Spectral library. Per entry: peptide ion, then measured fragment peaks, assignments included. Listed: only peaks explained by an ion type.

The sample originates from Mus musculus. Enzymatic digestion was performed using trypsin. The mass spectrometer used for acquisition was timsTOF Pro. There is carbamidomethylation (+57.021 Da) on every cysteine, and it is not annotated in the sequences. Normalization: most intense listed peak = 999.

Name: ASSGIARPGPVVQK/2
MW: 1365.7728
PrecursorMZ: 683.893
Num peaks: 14
258.147 11 y2-17
275.171 11 y2
374.238 12 y3
604.859 12 y12^2
643.356 40 b7
724.437 10 y7
894.480 14 b10
934.547 18 y9-17
951.571 19 y9
993.553 41 b11
1092.611 50 b12
1220.674 31 b13
1295.736 20 y13
1366.783 999 precursor
Confidence in the match: 99%

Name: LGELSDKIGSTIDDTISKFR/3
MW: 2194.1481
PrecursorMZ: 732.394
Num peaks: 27
300.156 18 b3
433.745 13 y7^2
537.314 62 y4
551.289 12 b11^2
551.794 13 b11^2 isotope
641.838 18 y11^2
650.397 30 y5
665.350 18 b13^2
722.859 15 b14^2
751.450 15 y6
856.481 11 b8
866.476 13 y7
981.500 48 y8
1041.537 63 y19^2
1083.559 12 b11-18
1094.605 20 y9
1101.573 28 b11
1545.763 12 b15
1580.881 36 y14
1695.884 31 y15
1782.925 72 y16
1896.001 72 y17
2008.044 14 y18-17
2025.056 135 y18
2064.063 34 y19-18
2082.069 91 y19
2195.158 999 precursor
Confidence in the match: 99%